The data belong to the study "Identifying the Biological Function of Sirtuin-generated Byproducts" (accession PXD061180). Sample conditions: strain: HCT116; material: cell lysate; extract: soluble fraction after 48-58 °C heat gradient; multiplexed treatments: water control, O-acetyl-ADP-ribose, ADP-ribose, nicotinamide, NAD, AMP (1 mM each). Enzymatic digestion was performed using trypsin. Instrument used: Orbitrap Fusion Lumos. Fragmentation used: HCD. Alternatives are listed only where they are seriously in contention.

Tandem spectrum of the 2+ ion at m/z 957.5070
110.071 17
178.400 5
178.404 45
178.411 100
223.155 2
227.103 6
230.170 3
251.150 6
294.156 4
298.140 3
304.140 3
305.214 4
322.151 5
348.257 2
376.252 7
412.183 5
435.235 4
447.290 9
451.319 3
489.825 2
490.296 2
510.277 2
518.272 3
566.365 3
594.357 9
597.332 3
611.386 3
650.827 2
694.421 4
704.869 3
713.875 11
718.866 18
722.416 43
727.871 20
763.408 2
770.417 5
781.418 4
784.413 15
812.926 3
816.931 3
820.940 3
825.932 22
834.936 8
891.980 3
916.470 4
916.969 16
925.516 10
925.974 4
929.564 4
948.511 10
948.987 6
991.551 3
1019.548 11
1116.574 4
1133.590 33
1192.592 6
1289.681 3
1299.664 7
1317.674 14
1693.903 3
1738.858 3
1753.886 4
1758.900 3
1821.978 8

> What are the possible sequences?
(tmtpro)-AAFQPEANPSHLTLN
ID confidence: 99%
Could also be: none

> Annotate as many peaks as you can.
597.33,y5
781.42,y7
1192.59,y11
376.25,b1
447.29,b2
594.36,b3
722.42,b4
948.51,b6
1019.55,b7
1133.59,b8
1317.67,b10
727.87,b11++
784.41,b12++
834.94,b13++
763.41,y7-H2O
1116.57,b8-NH3
1299.66,b10-H2O
718.87,b11-H2O++
825.93,b13-H2O++
348.26,a1
566.37,a3
694.42,a4
991.55,a7
1289.68,a10
948.99,precursor-NH3++
223.16,int(HL-CO)
227.10,int(PE)
251.15,int(HL)
298.14,int(PEA)
304.14,int(PSH-H2O)
322.15,int(PSH)
412.18,int(PEAN)
435.24,int(PSHL)
110.07,immonium H
305.21,intact tag